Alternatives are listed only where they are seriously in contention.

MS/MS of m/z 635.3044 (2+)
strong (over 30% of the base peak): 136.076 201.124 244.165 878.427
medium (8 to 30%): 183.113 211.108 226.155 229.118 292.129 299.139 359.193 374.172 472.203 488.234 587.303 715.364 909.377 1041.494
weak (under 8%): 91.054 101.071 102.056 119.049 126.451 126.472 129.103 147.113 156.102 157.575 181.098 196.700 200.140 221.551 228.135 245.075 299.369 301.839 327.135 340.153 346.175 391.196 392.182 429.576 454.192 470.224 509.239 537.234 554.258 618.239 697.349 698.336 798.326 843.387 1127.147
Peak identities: 147.113 -> y1, 244.165 -> y2, 359.193 -> y3, 488.234 -> y4, 587.303 -> y5, 715.364 -> y6, 878.427 -> y7, 1041.494 -> y8, 229.118 -> b2, 392.182 -> b3, 129.103 -> y1-H2O, 226.155 -> y2-H2O, 470.224 -> y4-H2O, 697.349 -> y6-H2O, 698.336 -> y6-NH3, 211.108 -> b2-H2O, 374.172 -> b3-H2O, 537.234 -> b4-H2O, 102.056 -> a1, 201.124 -> a2, 200.140 -> internal-QV-CO, 228.135 -> internal-QV, 245.075 -> internal-ED, 292.129 -> internal-YQ, 299.139 -> internal-YY-CO, 327.135 -> internal-YY, 391.196 -> internal-YQV, 472.203 -> internal-QVED, 554.258 -> internal-VYYQ, 101.071 -> imm Q, 136.076 -> imm Y
Proposed peptides:
1. EVYYQVEDPK (firm, 99%)
Calculated monoisotopic mass: 1268.5925 Da; Matched intensity: 87%; Bond coverage: 8 of 9; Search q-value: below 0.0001; From protein: Fucose-specific lectin (SMACR_08704, A0A8S8ZP26); Position in protein: 194-203; Taxon: Sordaria macrospora; Measured neutral mass: 1268.594 Da; Order taken from the database: E1-V2

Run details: Sample source (organism): Sordaria macrospora. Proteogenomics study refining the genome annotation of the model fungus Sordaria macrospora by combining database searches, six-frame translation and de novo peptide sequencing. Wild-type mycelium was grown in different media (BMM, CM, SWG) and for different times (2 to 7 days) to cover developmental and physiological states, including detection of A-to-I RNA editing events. Sample details: strain: R19027 (wild type); genotype: wild type; genome: PRJNA391581; material: mycelium; time: 7 days; medium: BMM liquid medium; method: trypsin digestion, pH 8. Protein cleavage by trypsin.